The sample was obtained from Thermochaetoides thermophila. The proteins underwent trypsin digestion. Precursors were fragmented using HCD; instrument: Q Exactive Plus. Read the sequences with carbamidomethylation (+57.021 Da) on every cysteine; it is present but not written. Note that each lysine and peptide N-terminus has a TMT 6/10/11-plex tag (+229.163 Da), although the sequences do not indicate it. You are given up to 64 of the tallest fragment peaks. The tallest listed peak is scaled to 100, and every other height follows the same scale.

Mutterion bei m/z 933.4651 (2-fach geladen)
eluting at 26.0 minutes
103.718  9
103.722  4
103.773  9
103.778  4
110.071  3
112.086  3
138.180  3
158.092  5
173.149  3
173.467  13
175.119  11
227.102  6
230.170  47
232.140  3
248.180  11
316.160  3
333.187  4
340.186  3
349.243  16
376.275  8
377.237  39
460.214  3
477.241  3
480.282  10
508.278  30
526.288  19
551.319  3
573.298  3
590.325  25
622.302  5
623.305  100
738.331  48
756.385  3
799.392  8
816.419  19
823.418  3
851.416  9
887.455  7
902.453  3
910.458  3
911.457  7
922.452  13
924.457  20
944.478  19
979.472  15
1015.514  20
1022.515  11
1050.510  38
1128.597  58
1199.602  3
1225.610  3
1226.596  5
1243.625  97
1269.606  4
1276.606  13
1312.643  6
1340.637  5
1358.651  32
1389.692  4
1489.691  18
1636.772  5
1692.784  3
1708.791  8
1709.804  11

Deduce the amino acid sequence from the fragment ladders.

A precursor at m/z 933.4651 with charge 2+ means a neutral mass of 1864.916 Da.

y ions, from the C-terminus, starting at water plus a proton (19.018):
y1 175.119: +156.101 = R
y2 232.140: +57.021 = G
y3 333.187: +101.047 = T
y5 477.241: +144.054 = tentatively G + S, order unknown
y6 590.325: +113.084 = L/I
y8 816.419: +226.094 = tentatively E + P, order unknown
y9 887.455: +71.036 = A
y10 944.478: +57.023 = G
y11 1015.514: +71.036 = A
y12 1128.597: +113.083 = L/I
y13 1243.625: +115.028 = D
y14 1358.651: +115.026 = perhaps D
y15 1489.691: +131.040 = M
The whole peptide (MH+) lies 376.23 above the last y ion, matching F with the terminal +229.16

b series (read from the N-terminus; start 1.007, a proton):
b1 377.237: +376.230 = F with the terminal +229.16
b2 508.278: +131.041 = M
b3 623.305: +115.027 = perhaps D
b4 738.331: +115.026 = D
b5 851.416: +113.085 = L/I
b6 922.452: +71.036 = A
b7 979.472: +57.020 = G
b8 1050.510: +71.038 = A
b10 1276.606: +226.096 = tentatively E + P, order unknown
b11 1389.692: +113.086 = L/I

Putting the steps together: FM[115.027 Da]DLAGA[226.096 Da]L[144.054 Da]TGR. This is not a full sequence. Leu and Ile weigh the same, so both are written L.

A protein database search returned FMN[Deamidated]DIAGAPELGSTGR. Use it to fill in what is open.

N[Deamidated] accounts for the 115.027 gap (calc. 115.027).
PE accounts for the 226.096 gap (calc. 226.095).
GS accounts for the 144.054 gap (calc. 144.053).
Peptide mass: 1864.919 Da (calculated).

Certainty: 0.99
Explained peaks:
m/z 175.119: y(1)
m/z 232.140: y(2)
m/z 333.187: y(3)
m/z 477.241: y(5)
m/z 590.325: y(6)
m/z 816.419: y(8)
m/z 887.455: y(9)
m/z 944.478: y(10)
m/z 1015.514: y(11)
m/z 1128.597: y(12)
m/z 1243.625: y(13)
m/z 1358.651: y(14)
m/z 1489.691: y(15)
m/z 377.237: b(1)
m/z 508.278: b(2)
m/z 623.305: b(3)
m/z 738.331: b(4)
m/z 851.416: b(5)
m/z 922.452: b(6)
m/z 979.472: b(7)
m/z 1050.510: b(8)
m/z 1276.606: b(10)
m/z 1389.692: b(11)
m/z 158.092: y(1)-NH3
m/z 316.160: y(3)-NH3
m/z 460.214: y(5)-NH3
m/z 573.298: y(6)-NH3
m/z 799.392: y(8)-NH3
m/z 1225.610: y(13)-H2O
m/z 1226.596: y(13)-NH3
m/z 1340.637: y(14)-H2O
m/z 349.243: a(1)
m/z 480.282: a(2)
m/z 823.418: a(5)
m/z 1022.515: a(8)
m/z 924.457: prec-H2O++
m/z 227.102: internal-PE
m/z 340.186: internal-PEL
m/z 112.086: immonium R-NH3
m/z 230.170: cleaved tag